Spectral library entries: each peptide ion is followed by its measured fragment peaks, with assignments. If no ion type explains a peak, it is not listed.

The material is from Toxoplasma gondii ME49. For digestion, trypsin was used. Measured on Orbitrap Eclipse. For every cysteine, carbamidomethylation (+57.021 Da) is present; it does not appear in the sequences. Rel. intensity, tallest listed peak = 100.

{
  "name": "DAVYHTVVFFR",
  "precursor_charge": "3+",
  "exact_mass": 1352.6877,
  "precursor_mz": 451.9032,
  "peaks": [[768.439, 100, "y6+"], [159.076, 92, "a2+"], [110.070, 60, "imm(H)"], [444.248, 57, "y7-H2O++"], [120.080, 56, "imm(F)"], [136.075, 53, "imm(Y)"], [667.392, 49, "y5+"], [568.324, 48, "y4+"], [175.118, 40, "y1+"], [469.255, 40, "y3+"], [905.497, 34, "y7+"], [187.071, 30, "b2+"], [525.777, 20, "y8-H2O++"], [322.187, 12, "y2+"], [750.430, 10, "y6-H2O+"]]
}
Match confidence: very strong, 99%

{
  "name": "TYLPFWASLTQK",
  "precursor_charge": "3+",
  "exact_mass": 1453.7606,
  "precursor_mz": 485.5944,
  "peaks": [[159.091, 100, "imm(W)"], [576.335, 65, "y5+"], [237.124, 65, "a2+"], [647.372, 57, "y6+"], [265.118, 39, "b2+"], [376.220, 37, "y3+"], [217.134, 34, "int PF-CO"], [120.081, 34, "imm(F)"], [245.129, 23, "int PF"], [833.449, 17, "y7+"], [489.303, 16, "y4+"], [258.146, 16, "y2-NH3+"], [275.171, 14, "y2+"], [173.128, 13, "int SL-CO"], [378.203, 12, "b3+"], [431.210, 12, "int PFW"], [201.123, 12, "int SL"], [129.102, 11, "y1-H2O+"], [147.113, 11, "y1+"], [230.114, 10, "int TQ"], [136.075, 10, "imm(Y)"], [257.161, 10, "y2-H2O+"], [475.254, 10, "b4+"], [358.212, 9, "y3-H2O+"], [629.362, 9, "y6-H2O+"], [622.323, 9, "b5+"], [594.329, 7, "a5+"], [211.144, 7, "int LP"], [558.324, 7, "y5-H2O+"], [360.192, 6, "b3-H2O+"], [101.071, 6, "imm(Q)"], [544.291, 5, "int LPFW"], [815.439, 5, "y7-H2O+"], [130.086, 5, "y1-NH3+"], [980.515, 5, "y8+"], [502.246, 5, "int PFWA"], [471.294, 5, "y4-H2O+"], [539.288, 5, "y9++"], [808.403, 4, "b6+"], [183.149, 4, "int LP-CO"], [334.155, 4, "int FW"]]
}
Match confidence: very strong, 99%

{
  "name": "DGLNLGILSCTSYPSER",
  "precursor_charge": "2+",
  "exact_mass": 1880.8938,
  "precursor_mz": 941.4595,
  "peaks": [[1200.542, 100, "y10+ isotope"], [1199.539, 71, "y10+"], [1086.457, 63, "y9+"], [1369.638, 53, "y12+"], [488.247, 51, "y4+"], [1313.625, 30, "y11+ isotope"], [999.429, 22, "y8+"], [175.119, 20, "y1+"], [286.140, 19, "b3+"], [1312.634, 19, "y11+"], [400.183, 18, "b4+"], [285.157, 16, "int GLN"], [738.348, 15, "y6+"], [570.287, 14, "b6+"], [666.356, 13, "b7-NH3+"], [471.218, 12, "y4-NH3+"], [513.266, 11, "b5+"], [839.391, 11, "y7+"], [553.266, 10, "b6-NH3+"], [1182.505, 10, "y10-NH3+"], [683.376, 9, "b7+"], [398.240, 9, "int GLNL"]]
}
Match confidence: very strong, 99%

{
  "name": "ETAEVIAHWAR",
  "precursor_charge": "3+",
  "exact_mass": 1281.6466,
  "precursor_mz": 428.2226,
  "peaks": [[640.333, 100, "y5+"], [753.417, 52, "y6+"], [569.296, 49, "y4+"], [432.237, 46, "y3+"], [285.151, 43, "y4++"], [201.087, 42, "int AE"], [185.165, 36, "int VI-CO"], [110.071, 35, "imm(H)"], [175.119, 29, "y1+"], [320.670, 26, "y5++"], [102.055, 23, "a1+"], [482.262, 22, "y8-H2O++"], [173.092, 20, "int TA"], [201.123, 20, "int EV-CO"], [377.213, 20, "y6++"], [852.486, 16, "y7+"], [300.154, 15, "int AEV"], [213.160, 15, "int VI"], [213.087, 13, "b2-H2O+"], [209.103, 12, "int AH"], [155.081, 12, "int TA-H2O"], [229.118, 11, "int EV"], [145.097, 10, "int TA-CO"], [322.187, 10, "int IAH"], [246.156, 10, "y2+"], [415.210, 9, "y3-NH3+"], [284.124, 8, "b3-H2O+"], [282.147, 7, "int AEV-H2O"], [181.109, 6, "int AH-CO"], [183.077, 6, "int AE-H2O"]]
}
Match confidence: very strong, 99%

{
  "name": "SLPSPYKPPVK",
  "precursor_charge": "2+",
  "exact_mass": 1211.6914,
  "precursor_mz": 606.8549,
  "peaks": [[414.754, 100, "y7++"], [828.501, 75, "y7+"], [173.129, 67, "a2+"], [506.797, 66, "y9++"], [440.288, 49, "y4+"], [1012.582, 45, "y9+"], [185.092, 33, "int PS"], [915.533, 23, "y8+"], [458.270, 20, "y8++"], [157.097, 20, "int PS-CO"], [201.124, 17, "b2+"], [731.447, 11, "y6+"], [568.382, 10, "y5+"], [389.218, 9, "int PYK"], [147.112, 9, "y1+"], [86.096, 7, "imm(L/I)"], [129.102, 7, "y1-H2O+"], [497.791, 7, "y9-H2O++"], [136.075, 7, "imm(Y)"], [422.279, 7, "y4-H2O+"], [573.301, 5, "int PSPYK"]]
}
Match confidence: very strong, 99%